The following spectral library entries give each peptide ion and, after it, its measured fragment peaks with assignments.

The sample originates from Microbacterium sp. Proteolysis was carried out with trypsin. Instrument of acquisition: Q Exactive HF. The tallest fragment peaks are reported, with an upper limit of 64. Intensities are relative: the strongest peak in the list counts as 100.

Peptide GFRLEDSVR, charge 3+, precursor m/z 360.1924
productMz:84.045 int:27 assignment:E-H2O immonium;
productMz:84.081 int:3;
productMz:86.097 int:100 assignment:L/I immonium;
productMz:87.056 int:4;
productMz:88.040 int:10 assignment:D immonium;
productMz:102.055 int:24 assignment:E immonium;
productMz:107.563 int:3;
productMz:110.071 int:5;
productMz:112.087 int:26 assignment:R-NH3 immonium;
productMz:115.087 int:11;
productMz:120.081 int:100 assignment:F immonium;
productMz:136.076 int:4;
productMz:157.110 int:8 assignment:y1-H2O;
productMz:158.092 int:12 assignment:y1-NH3;
productMz:159.113 int:4;
productMz:175.119 int:73 assignment:y1;
productMz:177.102 int:56 assignment:a2;
productMz:197.128 int:19;
productMz:205.096 int:6 assignment:b2;
productMz:257.161 int:4 assignment:y2-NH3;
productMz:274.188 int:18 assignment:y2;
productMz:287.152 int:6;
productMz:287.220 int:5;
productMz:304.179 int:10 assignment:internal-FR;
productMz:343.207 int:4 assignment:y3-H2O;
productMz:399.236 int:4 assignment:internal-RLE;
productMz:458.240 int:11 assignment:y4-H2O;
productMz:473.270 int:4;
productMz:474.283 int:12 assignment:b4;
productMz:476.247 int:33 assignment:y4;
productMz:514.260 int:5 assignment:internal-RLED;
productMz:587.277 int:4 assignment:y5-H2O;
productMz:603.327 int:3 assignment:b5;
productMz:605.287 int:5 assignment:y5
Match confidence: 99%

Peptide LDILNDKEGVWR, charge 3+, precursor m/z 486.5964
productMz:102.055 int:14 assignment:E immonium;
productMz:110.071 int:4;
productMz:112.113 int:4;
productMz:129.103 int:38;
productMz:130.086 int:4;
productMz:136.075 int:13;
productMz:141.102 int:3;
productMz:145.097 int:4;
productMz:147.113 int:8;
productMz:155.081 int:10;
productMz:156.101 int:3;
productMz:157.134 int:8;
productMz:158.092 int:3 assignment:y1-NH3;
productMz:159.091 int:3 assignment:W immonium;
productMz:173.092 int:46;
productMz:175.119 int:41 assignment:y1;
productMz:183.113 int:41;
productMz:185.165 int:17;
productMz:193.097 int:9;
productMz:199.180 int:27 assignment:internal-IL-CO;
productMz:201.088 int:58;
productMz:201.123 int:100 assignment:a2;
productMz:213.159 int:4;
productMz:214.117 int:4;
productMz:218.150 int:6;
productMz:226.121 int:6;
productMz:227.175 int:12 assignment:internal-IL;
productMz:228.136 int:7 assignment:internal-LN;
productMz:229.118 int:62 assignment:b2;
productMz:230.077 int:3 assignment:internal-ND;
productMz:241.156 int:14;
productMz:244.093 int:3;
productMz:244.128 int:3 assignment:internal-DK;
productMz:269.150 int:18;
productMz:286.176 int:3;
productMz:296.197 int:7;
productMz:302.528 int:3;
productMz:314.171 int:20;
productMz:323.135 int:3;
productMz:342.202 int:7 assignment:b3;
productMz:343.163 int:7 assignment:internal-LND;
productMz:346.211 int:3;
productMz:361.199 int:15 assignment:y2;
productMz:382.234 int:8;
productMz:458.310 int:13;
productMz:461.236 int:4;
productMz:517.288 int:38 assignment:y4;
productMz:532.273 int:9;
productMz:555.204 int:12;
productMz:559.358 int:43;
productMz:615.836 int:3;
productMz:627.183 int:18;
productMz:633.322 int:13;
productMz:634.314 int:3;
productMz:646.330 int:40 assignment:y5;
productMz:658.426 int:28;
productMz:726.255 int:10;
productMz:771.511 int:25;
productMz:774.424 int:23 assignment:y6;
productMz:889.449 int:20 assignment:y7;
productMz:986.473 int:11 assignment:y8-NH3;
productMz:1003.497 int:39 assignment:y8;
productMz:1004.487 int:14;
productMz:1116.581 int:12 assignment:y9
Match confidence: 99%

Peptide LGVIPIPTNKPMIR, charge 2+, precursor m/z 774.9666
productMz:107.569 int:2;
productMz:110.072 int:7;
productMz:120.081 int:22;
productMz:129.102 int:7;
productMz:136.076 int:2;
productMz:167.081 int:2;
productMz:171.113 int:9 assignment:b2;
productMz:173.128 int:3;
productMz:175.119 int:9 assignment:y1;
productMz:183.149 int:15 assignment:internal-IP-CO;
productMz:185.092 int:2;
productMz:185.166 int:4;
productMz:211.144 int:13 assignment:internal-IP;
productMz:212.102 int:2;
productMz:213.068 int:2;
productMz:213.088 int:6;
productMz:225.159 int:15;
productMz:242.185 int:2 assignment:a3;
productMz:270.181 int:60 assignment:b3;
productMz:270.212 int:3;
productMz:284.124 int:3;
productMz:339.239 int:2;
productMz:355.271 int:10 assignment:a4;
productMz:367.234 int:3 assignment:internal-GVIP;
productMz:383.267 int:3 assignment:b4;
productMz:480.320 int:4 assignment:b5;
productMz:516.295 int:4 assignment:y4;
productMz:724.482 int:6;
productMz:956.535 int:50 assignment:y8;
productMz:1069.633 int:3 assignment:y9;
productMz:1166.672 int:100 assignment:y10;
productMz:1166.972 int:3;
productMz:1279.773 int:2 assignment:y11
Match confidence: 99%